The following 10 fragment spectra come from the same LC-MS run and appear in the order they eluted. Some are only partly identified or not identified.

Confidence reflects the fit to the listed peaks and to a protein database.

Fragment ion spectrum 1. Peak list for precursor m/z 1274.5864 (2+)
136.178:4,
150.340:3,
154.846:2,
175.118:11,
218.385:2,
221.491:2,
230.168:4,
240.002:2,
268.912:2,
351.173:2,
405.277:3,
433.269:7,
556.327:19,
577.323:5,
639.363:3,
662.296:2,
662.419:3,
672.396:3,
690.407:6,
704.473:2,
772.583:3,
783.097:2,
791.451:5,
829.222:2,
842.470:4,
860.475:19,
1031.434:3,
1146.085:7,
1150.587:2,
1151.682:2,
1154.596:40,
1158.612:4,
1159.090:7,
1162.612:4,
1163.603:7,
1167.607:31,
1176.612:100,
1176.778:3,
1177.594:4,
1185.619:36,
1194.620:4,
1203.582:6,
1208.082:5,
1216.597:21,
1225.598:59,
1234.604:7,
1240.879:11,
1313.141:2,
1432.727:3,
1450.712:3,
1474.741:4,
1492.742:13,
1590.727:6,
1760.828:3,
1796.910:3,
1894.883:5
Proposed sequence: (+304.21)-QGSITS(+79.97)PQANEQSVT(+79.97)PQRR (0.85); (+304.21)-QGSITS(+79.97)PQANEQS(+79.97)VTPQRR (0.05)
Too few site-determining ions to place the modification firmly.
Bonds covered: 7 of 18 | Protein: Serine/arginine repetitive matrix protein 2 (SRRM2, Q9UQ35) | Protein positions: 852-870
Fragment matches for the leading candidate: {"175.118": "y_1", "556.327": "y_4", "1590.727": "y_13", "433.269": "b_1", "577.323": "b_3", "690.407": "b_4", "791.451": "b_5", "639.363": "y_5-H3PO4", "1492.742": "y_13-H3PO4", "672.396": "b_4-H2O", "860.475": "b_6-H3PO4", "1894.883": "b_15-H3PO4", "405.277": "a_1", "1225.598": "precursor-H3PO4++"}

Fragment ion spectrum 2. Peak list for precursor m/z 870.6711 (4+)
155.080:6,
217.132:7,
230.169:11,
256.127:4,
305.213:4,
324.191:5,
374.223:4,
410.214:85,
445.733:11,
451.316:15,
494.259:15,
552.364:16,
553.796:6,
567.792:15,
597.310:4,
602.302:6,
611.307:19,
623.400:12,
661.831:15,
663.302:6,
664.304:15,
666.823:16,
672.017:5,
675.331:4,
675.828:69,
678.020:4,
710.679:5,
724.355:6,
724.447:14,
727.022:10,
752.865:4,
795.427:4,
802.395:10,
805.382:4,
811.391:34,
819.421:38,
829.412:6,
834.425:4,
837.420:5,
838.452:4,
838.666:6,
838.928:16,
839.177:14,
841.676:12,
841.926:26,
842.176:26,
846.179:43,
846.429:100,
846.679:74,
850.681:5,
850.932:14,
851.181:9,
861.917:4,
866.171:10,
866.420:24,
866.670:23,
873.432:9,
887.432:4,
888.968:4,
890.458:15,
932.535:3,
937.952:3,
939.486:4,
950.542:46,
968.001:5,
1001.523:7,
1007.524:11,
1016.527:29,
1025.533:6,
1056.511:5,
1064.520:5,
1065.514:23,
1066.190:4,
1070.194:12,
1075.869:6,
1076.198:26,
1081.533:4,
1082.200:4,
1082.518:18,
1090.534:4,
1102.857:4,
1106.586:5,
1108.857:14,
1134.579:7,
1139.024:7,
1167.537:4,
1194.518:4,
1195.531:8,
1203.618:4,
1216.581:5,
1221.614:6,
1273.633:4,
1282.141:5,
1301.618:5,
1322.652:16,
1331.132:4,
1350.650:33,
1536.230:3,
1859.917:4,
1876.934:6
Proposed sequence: (+304.21)-RGEGDAPFSEPGTTSTQRPSS(+79.97)PETATK(+304.21) (0.85); (+304.21)-RGEGDAPFSEPGTTSTQRPS(+79.97)SPETATK(+304.21) (0.10)
Too few site-determining ions to place the modification firmly.
Bonds covered: 17 of 26 | Protein: Serine/arginine repetitive matrix protein 2 (SRRM2, Q9UQ35) | Protein positions: 303-329
Fragment matches for the leading candidate: {"451.316": "y_1", "552.364": "y_2", "623.400": "y_3", "724.447": "y_4", "950.542": "y_6", "1301.618": "y_9", "887.432": "y_13++", "937.952": "y_14++", "1065.514": "y_17++", "710.679": "y_17+++", "1331.132": "y_22++", "324.191": "b_3++", "819.421": "b_5", "410.214": "b_5++", "890.458": "b_6", "445.733": "b_6++", "494.259": "b_7++", "1134.579": "b_8", "567.792": "b_8++", "1221.614": "b_9", "611.307": "b_9++", "1350.650": "b_10", "675.828": "b_10++", "724.355": "b_11++", "752.865": "b_12++", "727.022": "b_18+++", "932.535": "y_6-H2O", "1106.586": "y_8-H3PO4", "553.796": "y_8-H3PO4++", "888.968": "y_14-H3PO4++", "939.486": "y_15-H3PO4++", "968.001": "y_16-H3PO4++", "1016.527": "y_17-H3PO4++", "1056.511": "y_17-H2O++", "1282.141": "y_22-H3PO4++", "802.395": "b_5-NH3", "873.432": "b_6-NH3", "602.302": "b_9-H2O++", "666.823": "b_10-H2O++", "1216.581": "b_21-H3PO4++", "1322.652": "a_10", "846.179": "precursor-H3PO4++++", "866.171": "precursor-H2O++++", "866.420": "precursor-NH3++++", "155.080": "int(PG)", "256.127": "int(PGT)", "305.213": "cleaved tag", "846.429": "precursor-H3PO4++++ isotope", "846.679": "precursor-H3PO4++++ 2nd isotope", "866.670": "precursor-NH3++++ isotope"}

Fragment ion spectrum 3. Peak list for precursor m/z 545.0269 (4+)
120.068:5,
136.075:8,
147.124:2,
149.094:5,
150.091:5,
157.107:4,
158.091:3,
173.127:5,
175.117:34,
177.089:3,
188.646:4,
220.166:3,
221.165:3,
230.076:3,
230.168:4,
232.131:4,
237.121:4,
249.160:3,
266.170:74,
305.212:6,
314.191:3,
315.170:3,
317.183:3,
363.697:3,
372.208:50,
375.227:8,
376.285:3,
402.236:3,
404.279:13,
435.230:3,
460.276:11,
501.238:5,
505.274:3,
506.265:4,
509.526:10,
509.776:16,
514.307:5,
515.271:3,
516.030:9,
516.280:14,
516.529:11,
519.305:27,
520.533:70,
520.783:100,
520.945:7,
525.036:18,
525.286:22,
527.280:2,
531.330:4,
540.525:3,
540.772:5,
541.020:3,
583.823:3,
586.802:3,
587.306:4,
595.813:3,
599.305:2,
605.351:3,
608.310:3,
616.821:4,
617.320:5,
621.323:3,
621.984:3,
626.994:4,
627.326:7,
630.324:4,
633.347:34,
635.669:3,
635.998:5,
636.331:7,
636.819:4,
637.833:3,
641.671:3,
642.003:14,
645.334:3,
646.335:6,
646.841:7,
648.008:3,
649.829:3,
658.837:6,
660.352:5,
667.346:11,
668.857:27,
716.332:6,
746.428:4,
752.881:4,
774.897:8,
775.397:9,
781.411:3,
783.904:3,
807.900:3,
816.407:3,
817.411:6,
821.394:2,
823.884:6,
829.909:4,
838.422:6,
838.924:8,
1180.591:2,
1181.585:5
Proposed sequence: (+304.21)-VDNLTYRTS(+79.97)PDSLRR (0.95)
Bonds covered: 8 of 14 | Protein: Serine/arginine-rich splicing factor 8 (SRSF8, Q9BRL6) | Protein positions: 18-32
Fragment matches: {"175.117": "y_1", "531.330": "y_4", "266.170": "y_4++", "372.208": "y_6++", "716.332": "y_11++", "404.279": "b_1", "519.305": "b_2", "633.347": "b_3", "746.428": "b_4", "583.823": "b_7++", "823.884": "b_11++", "157.107": "y_1-H2O", "158.091": "y_1-NH3", "314.191": "y_2-NH3", "514.307": "y_4-NH3", "315.170": "y_5-NH3++", "363.697": "y_6-NH3++", "616.821": "y_10-H3PO4++", "667.346": "y_11-H3PO4++", "838.422": "y_14-H3PO4++", "668.857": "b_9-H3PO4++", "774.897": "b_11-H3PO4++", "376.285": "a_1", "605.351": "a_3", "520.533": "precursor-H3PO4++++", "540.525": "precursor-H2O++++", "540.772": "precursor-NH3++++", "230.076": "int(DN)", "136.075": "immonium Y", "305.212": "cleaved tag", "520.783": "precursor-H3PO4++++ isotope", "541.020": "precursor-NH3++++ isotope", "617.320": "y_10-H3PO4++ isotope", "775.397": "b_11-H3PO4++ isotope", "838.924": "y_14-H3PO4++ isotope"}

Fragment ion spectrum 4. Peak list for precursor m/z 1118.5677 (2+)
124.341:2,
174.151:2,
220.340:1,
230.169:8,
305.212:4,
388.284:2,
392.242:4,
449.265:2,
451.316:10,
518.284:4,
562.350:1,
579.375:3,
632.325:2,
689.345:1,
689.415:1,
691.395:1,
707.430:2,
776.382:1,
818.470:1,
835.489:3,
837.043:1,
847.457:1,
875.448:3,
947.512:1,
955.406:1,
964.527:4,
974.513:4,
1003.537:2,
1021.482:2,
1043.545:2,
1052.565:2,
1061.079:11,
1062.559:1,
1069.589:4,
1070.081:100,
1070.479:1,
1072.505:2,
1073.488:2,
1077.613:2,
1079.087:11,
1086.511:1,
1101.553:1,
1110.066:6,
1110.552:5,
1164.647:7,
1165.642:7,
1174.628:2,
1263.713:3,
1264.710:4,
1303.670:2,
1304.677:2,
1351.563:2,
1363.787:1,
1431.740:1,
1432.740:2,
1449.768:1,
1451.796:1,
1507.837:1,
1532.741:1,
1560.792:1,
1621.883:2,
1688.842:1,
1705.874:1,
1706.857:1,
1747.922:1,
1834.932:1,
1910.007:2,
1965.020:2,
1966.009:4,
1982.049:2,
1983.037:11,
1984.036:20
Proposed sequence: (+304.21)-SGS(+79.97)NGSVVSLEQQQK(+304.21) (0.95); (+304.21)-SGSNGS(+79.97)VVSLEQQQK(+304.21) (0.05)
Too few site-determining ions to place the modification firmly.
Bonds covered: 10 of 14 | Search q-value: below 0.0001
Fragment matches for the leading candidate: {"451.316": "y_1", "579.375": "y_2", "707.430": "y_3", "835.489": "y_4", "964.527": "y_5", "1077.613": "y_6", "1164.647": "y_7", "1263.713": "y_8", "392.242": "b_1", "449.265": "b_2", "1072.505": "b_8", "562.350": "y_2-NH3", "818.470": "y_4-NH3", "947.512": "y_5-NH3", "518.284": "b_3-H3PO4", "632.325": "b_4-H3PO4", "689.345": "b_5-H3PO4", "776.382": "b_6-H3PO4", "875.448": "b_7-H3PO4", "955.406": "b_7-H2O", "974.513": "b_8-H3PO4", "1174.628": "b_10-H3PO4", "1303.670": "b_11-H3PO4", "1431.740": "b_12-H3PO4", "1069.589": "precursor-H3PO4++", "1110.066": "precursor-NH3++", "305.212": "cleaved tag", "1165.642": "y_7 isotope", "1304.677": "b_11-H3PO4 isotope"}

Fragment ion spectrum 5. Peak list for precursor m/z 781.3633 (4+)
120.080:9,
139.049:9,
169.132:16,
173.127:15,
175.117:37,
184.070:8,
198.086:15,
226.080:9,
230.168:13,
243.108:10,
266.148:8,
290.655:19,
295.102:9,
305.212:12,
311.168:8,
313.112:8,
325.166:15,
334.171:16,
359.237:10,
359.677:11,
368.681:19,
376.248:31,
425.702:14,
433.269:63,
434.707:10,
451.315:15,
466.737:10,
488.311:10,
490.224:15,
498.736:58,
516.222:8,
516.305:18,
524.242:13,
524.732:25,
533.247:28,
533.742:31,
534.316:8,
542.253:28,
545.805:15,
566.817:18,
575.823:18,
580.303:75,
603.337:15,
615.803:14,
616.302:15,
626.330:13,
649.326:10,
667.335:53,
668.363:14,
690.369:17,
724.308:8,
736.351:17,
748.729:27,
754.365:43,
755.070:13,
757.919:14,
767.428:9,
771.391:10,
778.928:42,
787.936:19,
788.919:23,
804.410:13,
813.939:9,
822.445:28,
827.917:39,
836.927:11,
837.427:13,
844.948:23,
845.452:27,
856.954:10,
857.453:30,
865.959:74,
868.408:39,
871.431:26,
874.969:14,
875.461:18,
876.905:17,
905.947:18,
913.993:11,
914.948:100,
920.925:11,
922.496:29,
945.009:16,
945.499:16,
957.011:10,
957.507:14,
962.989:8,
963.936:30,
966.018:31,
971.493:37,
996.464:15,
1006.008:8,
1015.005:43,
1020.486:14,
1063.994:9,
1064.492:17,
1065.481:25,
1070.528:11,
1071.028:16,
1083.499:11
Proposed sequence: (+304.21)-AGM(+15.99)SSNQSISSPVLDAVPRT(+79.97)PS(+79.97)RER (0.85); (+304.21)-AGM(+15.99)SSNQSISS(+79.97)PVLDAVPRTPS(+79.97)RER (0.10)
Too few site-determining ions to place the modification firmly.
Bonds covered: 12 of 24 | Protein: Serine/arginine repetitive matrix protein 2 (SRRM2, Q9UQ35) | Protein positions: 1394-1418
Fragment matches for the leading candidate: {"175.117": "y_1", "724.308": "y_5", "876.905": "y_14++", "963.936": "y_16++", "1020.486": "y_17++", "1063.994": "y_18++", "376.248": "b_1", "433.269": "b_2", "580.303": "b_3", "667.335": "b_4", "754.365": "b_5", "868.408": "b_6", "996.464": "b_7", "1083.499": "b_8", "626.330": "y_5-H3PO4", "615.803": "y_10-H3PO4++", "827.917": "y_14-H3PO4++", "871.431": "y_15-H3PO4++", "914.948": "y_16-H3PO4++", "971.493": "y_17-H3PO4++", "1015.005": "y_18-H3PO4++", "516.305": "b_3-CH4SO", "603.337": "b_4-CH4SO", "649.326": "b_4-H2O", "690.369": "b_5-CH4SO", "736.351": "b_5-H2O", "804.410": "b_6-CH4SO", "1065.481": "b_8-H2O", "305.212": "cleaved tag", "616.302": "y_10-H3PO4++ isotope", "1064.492": "y_18++ isotope"}

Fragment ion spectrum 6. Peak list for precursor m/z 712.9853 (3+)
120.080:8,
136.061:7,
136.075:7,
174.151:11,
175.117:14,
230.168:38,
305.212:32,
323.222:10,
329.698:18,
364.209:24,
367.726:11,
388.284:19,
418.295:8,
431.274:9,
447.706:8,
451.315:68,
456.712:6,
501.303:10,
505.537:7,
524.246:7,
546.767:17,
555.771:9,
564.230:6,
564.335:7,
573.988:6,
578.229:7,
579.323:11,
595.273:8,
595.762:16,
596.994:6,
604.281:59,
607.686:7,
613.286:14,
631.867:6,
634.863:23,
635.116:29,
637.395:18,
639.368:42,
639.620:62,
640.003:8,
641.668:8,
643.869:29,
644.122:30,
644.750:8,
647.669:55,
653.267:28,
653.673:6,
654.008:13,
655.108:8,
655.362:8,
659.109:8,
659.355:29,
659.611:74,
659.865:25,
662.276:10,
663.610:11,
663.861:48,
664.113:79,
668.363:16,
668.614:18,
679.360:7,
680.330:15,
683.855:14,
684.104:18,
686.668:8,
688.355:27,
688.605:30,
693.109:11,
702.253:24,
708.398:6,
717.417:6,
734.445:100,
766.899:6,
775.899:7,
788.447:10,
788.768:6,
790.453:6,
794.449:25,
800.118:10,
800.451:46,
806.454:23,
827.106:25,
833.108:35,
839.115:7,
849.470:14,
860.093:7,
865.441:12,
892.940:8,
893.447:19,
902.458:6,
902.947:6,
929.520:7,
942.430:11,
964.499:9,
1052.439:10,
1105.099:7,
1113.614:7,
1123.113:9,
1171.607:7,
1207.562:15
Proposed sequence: (+304.21)-RQS(+79.97)S(+79.97)SYDDPWK(+304.21) (0.55); (+304.21)-RQS(+79.97)SS(+79.97)YDDPWK(+304.21) (0.40)
Too few site-determining ions to place the modification firmly.
Fragment matches for the leading candidate: {"451.315": "y_1", "637.395": "y_2", "734.445": "y_3", "367.726": "y_3++", "849.470": "y_4", "964.499": "y_5", "644.750": "b_7++", "702.253": "b_8++", "717.417": "y_3-NH3", "555.771": "y_6-NH3++", "329.698": "b_3-H3PO4++", "456.712": "b_5-H3PO4++", "578.229": "b_6-H2O++", "595.762": "b_7-H3PO4++", "653.267": "b_8-H3PO4++", "680.330": "precursor-H3PO4+++", "136.075": "immonium Y", "305.212": "cleaved tag"}

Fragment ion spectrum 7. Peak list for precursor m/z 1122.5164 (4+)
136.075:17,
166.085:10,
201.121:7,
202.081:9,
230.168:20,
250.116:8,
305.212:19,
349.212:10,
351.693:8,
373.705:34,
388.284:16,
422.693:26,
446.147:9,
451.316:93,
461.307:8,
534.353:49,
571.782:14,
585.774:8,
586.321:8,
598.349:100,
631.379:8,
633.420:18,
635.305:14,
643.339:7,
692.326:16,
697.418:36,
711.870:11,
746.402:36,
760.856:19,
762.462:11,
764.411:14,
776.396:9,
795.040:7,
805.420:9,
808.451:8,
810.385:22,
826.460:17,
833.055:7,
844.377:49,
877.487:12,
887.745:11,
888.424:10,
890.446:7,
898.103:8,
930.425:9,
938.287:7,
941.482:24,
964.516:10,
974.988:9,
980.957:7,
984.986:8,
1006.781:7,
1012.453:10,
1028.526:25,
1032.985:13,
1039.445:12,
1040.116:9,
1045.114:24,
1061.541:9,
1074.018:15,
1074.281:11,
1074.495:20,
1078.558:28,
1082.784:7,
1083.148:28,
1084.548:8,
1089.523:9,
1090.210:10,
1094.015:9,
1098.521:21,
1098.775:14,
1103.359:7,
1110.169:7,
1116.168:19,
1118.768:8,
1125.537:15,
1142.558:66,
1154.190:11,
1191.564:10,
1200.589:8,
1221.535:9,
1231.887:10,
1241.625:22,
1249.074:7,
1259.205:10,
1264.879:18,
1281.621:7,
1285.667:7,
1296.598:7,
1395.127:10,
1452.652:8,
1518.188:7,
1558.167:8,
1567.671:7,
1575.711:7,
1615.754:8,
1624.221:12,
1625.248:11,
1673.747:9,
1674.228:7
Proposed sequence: (+304.21)-RTS(+79.97)DPSAAVNHVSSTTSLGENYEDDDLVNSDEVM(+15.99)K(+304.21) (0.65); (+304.21)-RT(+79.97)SDPSAAVNHVSSTTSLGENYEDDDLVNSDEVM(+15.99)K(+304.21) (0.30)
Too few site-determining ions to place the modification firmly.
Protein: Atlastin-2 (ATL2, Q8NHH9) | Protein positions: 22-56
Fragment matches for the leading candidate: {"451.316": "y_1", "598.349": "y_2", "697.418": "y_3", "349.212": "y_3++", "826.460": "y_4", "941.482": "y_5", "1142.558": "y_7", "571.782": "y_7++", "1241.625": "y_8", "461.307": "b_1", "844.377": "b_4", "422.693": "b_4++", "585.774": "b_8++", "635.305": "b_9++", "692.326": "b_10++", "760.856": "b_11++", "810.385": "b_12++", "1098.521": "b_18++", "1191.564": "b_20++", "1045.114": "b_26+++", "534.353": "y_2-CH4SO", "633.420": "y_3-CH4SO", "762.462": "y_4-CH4SO", "808.451": "y_4-H2O", "877.487": "y_5-CH4SO", "964.516": "y_6-CH4SO", "1078.558": "y_7-CH4SO", "1125.537": "y_7-NH3", "631.379": "b_3-H3PO4", "746.402": "b_4-H3PO4", "373.705": "b_4-H3PO4++", "586.321": "b_9-H3PO4++", "1285.667": "b_10-H3PO4", "643.339": "b_10-H3PO4++", "711.870": "b_11-H3PO4++", "1032.985": "b_17-H2O++", "1089.523": "b_18-H2O++", "1518.188": "b_26-H3PO4++", "1558.167": "b_26-H2O++", "201.121": "int(SL)", "202.081": "int(NS)", "446.147": "int(NSDE)", "136.075": "immonium Y", "305.212": "cleaved tag"}

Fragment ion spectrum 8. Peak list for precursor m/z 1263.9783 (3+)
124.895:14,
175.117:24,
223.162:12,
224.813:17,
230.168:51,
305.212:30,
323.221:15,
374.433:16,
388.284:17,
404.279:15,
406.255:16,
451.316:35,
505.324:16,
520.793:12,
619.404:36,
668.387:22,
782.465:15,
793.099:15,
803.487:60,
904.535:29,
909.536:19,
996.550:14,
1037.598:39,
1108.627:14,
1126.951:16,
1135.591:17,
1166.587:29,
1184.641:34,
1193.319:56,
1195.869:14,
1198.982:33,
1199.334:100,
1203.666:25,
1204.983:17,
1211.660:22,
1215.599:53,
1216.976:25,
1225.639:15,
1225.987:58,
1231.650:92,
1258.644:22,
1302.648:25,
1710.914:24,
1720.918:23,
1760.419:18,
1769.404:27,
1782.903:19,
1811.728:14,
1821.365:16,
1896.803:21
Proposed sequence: (+304.21)-TVYLQSALS(+79.97)SSTSAEK(+304.21)FPS(+79.97)PHPSPAK(+304.21) (0.25); (+304.21)-TVYLQS(+79.97)ALSSSTSAEK(+304.21)FPS(+79.97)PHPSPAK(+304.21) (0.15); (+304.21)-TVYLQSALSS(+79.97)STSAEK(+304.21)FPS(+79.97)PHPSPAK(+304.21) (0.15); (+304.21)-TVYLQSALSSS(+79.97)TSAEK(+304.21)FPS(+79.97)PHPSPAK(+304.21) (0.10)
Too few site-determining ions to place the modification firmly.
Fragment matches for the leading candidate: {"451.316": "y_1", "619.404": "y_3", "803.487": "y_5", "1037.598": "y_7", "406.255": "b_1", "505.324": "b_2", "668.387": "b_3", "909.536": "b_5", "996.550": "b_6", "1203.666": "y_9-H3PO4", "305.212": "cleaved tag"}

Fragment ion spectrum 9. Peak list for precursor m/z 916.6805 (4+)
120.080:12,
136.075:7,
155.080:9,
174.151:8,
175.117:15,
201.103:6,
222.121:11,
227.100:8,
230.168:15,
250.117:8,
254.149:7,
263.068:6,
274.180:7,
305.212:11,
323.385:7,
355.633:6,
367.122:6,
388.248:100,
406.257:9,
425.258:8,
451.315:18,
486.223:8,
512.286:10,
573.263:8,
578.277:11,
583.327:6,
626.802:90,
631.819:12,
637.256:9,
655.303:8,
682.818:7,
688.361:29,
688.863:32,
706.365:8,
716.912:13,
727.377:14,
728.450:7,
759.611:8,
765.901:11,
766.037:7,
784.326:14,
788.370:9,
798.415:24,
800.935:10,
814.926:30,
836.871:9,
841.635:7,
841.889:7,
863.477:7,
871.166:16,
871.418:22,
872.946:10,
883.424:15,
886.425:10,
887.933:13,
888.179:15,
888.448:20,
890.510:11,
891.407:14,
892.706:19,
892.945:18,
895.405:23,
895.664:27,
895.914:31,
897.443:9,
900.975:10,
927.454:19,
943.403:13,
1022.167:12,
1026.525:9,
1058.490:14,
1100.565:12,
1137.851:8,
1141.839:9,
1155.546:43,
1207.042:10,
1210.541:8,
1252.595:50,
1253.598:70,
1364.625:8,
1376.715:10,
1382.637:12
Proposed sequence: (+304.21)-T(+79.97)PPRDLPTIPGVTS(+79.97)PSSDEPPMEASQSHLR (0.45); (+304.21)-T(+79.97)PPRDLPTIPGVTSPSS(+79.97)DEPPMEASQSHLR (0.15); (+304.21)-T(+79.97)PPRDLPTIPGVTSPS(+79.97)SDEPPMEASQSHLR (0.15); (+304.21)-T(+79.97)PPRDLPTIPGVT(+79.97)SPSSDEPPMEASQSHLR (0.05)
Too few site-determining ions to place the modification firmly.
Protein: Eukaryotic translation initiation factor 4E-binding protein 1 (EIF4EBP1, Q13541) | Protein positions: 70-99
Fragment matches for the leading candidate: {"175.117": "y_1", "425.258": "y_3", "512.286": "y_4", "727.377": "y_6", "798.415": "y_7", "927.454": "y_8", "1058.490": "y_9", "1155.546": "y_10", "578.277": "y_10++", "1252.595": "y_11", "626.802": "y_11++", "486.223": "b_1", "631.819": "b_8++", "688.361": "b_9++", "814.926": "b_12++", "254.149": "int(PGV)", "305.212": "cleaved tag", "688.863": "b_9++ isotope", "1253.598": "y_11 isotope"}

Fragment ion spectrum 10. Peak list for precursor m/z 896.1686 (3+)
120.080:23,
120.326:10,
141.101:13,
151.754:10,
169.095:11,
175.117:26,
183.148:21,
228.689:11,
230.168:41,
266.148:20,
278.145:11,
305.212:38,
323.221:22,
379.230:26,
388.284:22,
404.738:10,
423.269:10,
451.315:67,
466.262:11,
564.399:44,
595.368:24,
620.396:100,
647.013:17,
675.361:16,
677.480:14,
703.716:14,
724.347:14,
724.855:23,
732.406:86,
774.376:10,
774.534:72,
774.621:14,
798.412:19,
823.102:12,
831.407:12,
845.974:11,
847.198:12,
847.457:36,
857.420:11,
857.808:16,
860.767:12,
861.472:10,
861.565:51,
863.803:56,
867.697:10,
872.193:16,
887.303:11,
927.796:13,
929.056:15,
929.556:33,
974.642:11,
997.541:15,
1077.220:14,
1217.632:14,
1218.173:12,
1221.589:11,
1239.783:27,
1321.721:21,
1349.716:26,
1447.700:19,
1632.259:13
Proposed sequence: (+304.21)-RMAS(+79.97)PPAPSPAPPAISPIIK(+304.21) (0.65); (+304.21)-RMASPPAPS(+79.97)PAPPAISPIIK(+304.21) (0.25)
Too few site-determining ions to place the modification firmly.
Fragment matches for the leading candidate: {"451.315": "y_1", "564.399": "y_2", "677.480": "y_3", "774.534": "y_4", "861.565": "y_5", "974.642": "y_6", "1239.783": "y_9", "620.396": "y_9++", "929.056": "y_16++", "1447.700": "b_11", "724.347": "b_11++", "732.406": "b_4-H3PO4", "997.541": "b_7-H3PO4", "1349.716": "b_11-H3PO4", "675.361": "b_11-H3PO4++", "141.101": "int(PA-CO)", "169.095": "int(PA)", "266.148": "int(PPA)", "379.230": "int(PPAI)", "466.262": "int(PPAIS)", "305.212": "cleaved tag", "724.855": "b_11++ isotope"}

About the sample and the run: Organisms in this study: Homo sapiens and Bos taurus. Experimental condition: strain: Expi293; material: cell line tryptic peptides; treatment: pooled quench conditions; extract: phosphopeptide enriched (Zr IMAC); pooled channels: Tris, hydroxylamine, methylamine quench. For digestion, trypsin was used. Which instrument and fragmentation? Orbitrap Ascend and HCD.